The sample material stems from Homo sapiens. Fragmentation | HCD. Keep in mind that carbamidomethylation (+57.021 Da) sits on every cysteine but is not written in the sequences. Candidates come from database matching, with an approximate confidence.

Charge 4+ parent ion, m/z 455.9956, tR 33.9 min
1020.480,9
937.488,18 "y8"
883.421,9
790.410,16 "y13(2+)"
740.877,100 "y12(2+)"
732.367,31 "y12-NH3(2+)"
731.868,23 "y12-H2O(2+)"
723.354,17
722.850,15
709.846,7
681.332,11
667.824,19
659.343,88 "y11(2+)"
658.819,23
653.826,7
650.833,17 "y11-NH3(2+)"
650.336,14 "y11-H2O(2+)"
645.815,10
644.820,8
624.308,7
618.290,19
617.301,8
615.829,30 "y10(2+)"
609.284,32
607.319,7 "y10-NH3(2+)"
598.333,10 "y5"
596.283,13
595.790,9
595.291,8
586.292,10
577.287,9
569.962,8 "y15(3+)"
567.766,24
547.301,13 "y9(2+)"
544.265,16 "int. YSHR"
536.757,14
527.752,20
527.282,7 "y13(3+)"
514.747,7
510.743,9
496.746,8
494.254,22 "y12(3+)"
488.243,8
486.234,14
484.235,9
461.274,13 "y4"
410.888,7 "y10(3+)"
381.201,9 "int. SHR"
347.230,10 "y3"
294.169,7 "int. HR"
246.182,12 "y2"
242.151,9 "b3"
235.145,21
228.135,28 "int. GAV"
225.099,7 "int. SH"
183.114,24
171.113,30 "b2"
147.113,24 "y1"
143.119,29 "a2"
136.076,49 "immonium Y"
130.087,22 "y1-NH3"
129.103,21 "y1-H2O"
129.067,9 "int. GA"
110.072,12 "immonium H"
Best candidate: IGAVYSHRPNQHNTVK
Probability: 99%
PTMs: none | Calculated mass: 1819.9442 Da | Precursor error: +5.0 ppm | Share of listed intensity explained: 64% | Protein's organism: Homo sapiens | Measured neutral mass: 1819.953 Da | Order not shown by the fragments: P9-Q11